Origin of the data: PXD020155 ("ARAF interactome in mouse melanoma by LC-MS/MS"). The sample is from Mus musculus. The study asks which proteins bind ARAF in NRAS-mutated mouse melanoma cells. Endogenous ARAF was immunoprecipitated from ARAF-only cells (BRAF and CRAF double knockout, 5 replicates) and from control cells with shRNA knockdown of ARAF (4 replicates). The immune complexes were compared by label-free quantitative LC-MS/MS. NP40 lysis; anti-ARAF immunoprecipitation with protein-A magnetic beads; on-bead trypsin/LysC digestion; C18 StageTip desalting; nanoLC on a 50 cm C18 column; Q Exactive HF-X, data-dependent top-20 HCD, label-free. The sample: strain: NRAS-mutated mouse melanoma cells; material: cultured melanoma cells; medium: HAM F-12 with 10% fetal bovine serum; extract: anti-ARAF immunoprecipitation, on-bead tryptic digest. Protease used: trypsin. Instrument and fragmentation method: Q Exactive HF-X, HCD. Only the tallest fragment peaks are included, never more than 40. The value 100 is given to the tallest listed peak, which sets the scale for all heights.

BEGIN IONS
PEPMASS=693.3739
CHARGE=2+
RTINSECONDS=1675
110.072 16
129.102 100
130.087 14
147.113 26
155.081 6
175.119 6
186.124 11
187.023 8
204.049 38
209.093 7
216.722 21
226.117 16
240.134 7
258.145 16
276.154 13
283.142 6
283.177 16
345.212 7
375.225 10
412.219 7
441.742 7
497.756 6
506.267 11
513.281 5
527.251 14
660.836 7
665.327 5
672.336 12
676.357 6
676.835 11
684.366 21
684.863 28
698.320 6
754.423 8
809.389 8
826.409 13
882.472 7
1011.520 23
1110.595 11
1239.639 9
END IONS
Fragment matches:
147.11,y1
276.15,y2
375.23,y3
513.28,b4
754.42,b6
882.47,b7
441.74,b7++
1011.52,b8
506.27,b8++
1110.60,b9
1239.64,b10
129.10,y1-H2O
130.09,y1-NH3
258.15,y2-H2O
497.76,b8-NH3++
684.37,parent-H2O++
684.86,parent-NH3++
Proposed peptides:
#1 QRVELQQEVEK (prob. 99%)
Modified residues: none; Calculated monoisotopic mass: 1384.7310 Da; Precursor error: +1.6 ppm; Bonds covered: 6 of 10; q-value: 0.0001; Protein: Transcription factor MafK (Mafk, Q61827); Observed mass: 1384.733 Da